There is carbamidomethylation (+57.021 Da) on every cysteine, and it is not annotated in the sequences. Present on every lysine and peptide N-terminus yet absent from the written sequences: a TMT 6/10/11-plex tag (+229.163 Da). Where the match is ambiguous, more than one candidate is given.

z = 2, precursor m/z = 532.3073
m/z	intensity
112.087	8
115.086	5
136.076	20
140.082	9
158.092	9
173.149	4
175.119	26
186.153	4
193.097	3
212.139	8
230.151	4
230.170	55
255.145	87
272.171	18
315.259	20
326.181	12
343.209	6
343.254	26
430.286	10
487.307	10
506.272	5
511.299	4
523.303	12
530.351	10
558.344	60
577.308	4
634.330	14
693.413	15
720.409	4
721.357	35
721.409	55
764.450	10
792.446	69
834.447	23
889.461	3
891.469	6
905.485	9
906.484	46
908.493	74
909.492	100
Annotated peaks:
* 112.087 = imm(R-NH3)
* 136.076 = imm(Y)
* 158.092 = y(1)-NH3
* 175.119 = y(1)
* 230.170 = whole tag
* 255.145 = y(2)-NH3
* 272.171 = y(2)
* 315.259 = a(1)
* 326.181 = y(3)-NH3
* 343.209 = y(3)
* 343.254 = b(1)
* 430.286 = b(2)
* 487.307 = b(3)
* 506.272 = y(4)
* 523.303 = precursor-H2O 2+
* 530.351 = a(4)
* 558.344 = b(4)
* 577.308 = y(5)
* 634.330 = y(6)
* 693.413 = a(5)
* 721.357 = y(7)
* 721.409 = b(5)
* 764.450 = a(6)
* 792.446 = b(6)
Match: LSGAYAPR
Estimated probability: 99%
Also possible: none found
Modifications: only the fixed ones | Theoretical neutral mass: 1062.6025 Da | Organism: Chaetomium thermophilum | Measured neutral mass: 1062.600 Da

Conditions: Derived from Thermochaetoides thermophila. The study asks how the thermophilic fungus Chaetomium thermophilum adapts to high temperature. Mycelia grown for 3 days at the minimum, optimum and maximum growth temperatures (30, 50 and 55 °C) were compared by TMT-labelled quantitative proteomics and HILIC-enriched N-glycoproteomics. Experimental condition: strain: CGMCC 3.17990; material: mycelium; medium: CCM medium; time: 3 days growth; temperature: 30, 50 and 55 °C mixed in one TMT set; fraction: 5. The protease used was trypsin. Spectra were recorded on Q Exactive Plus using HCD fragmentation.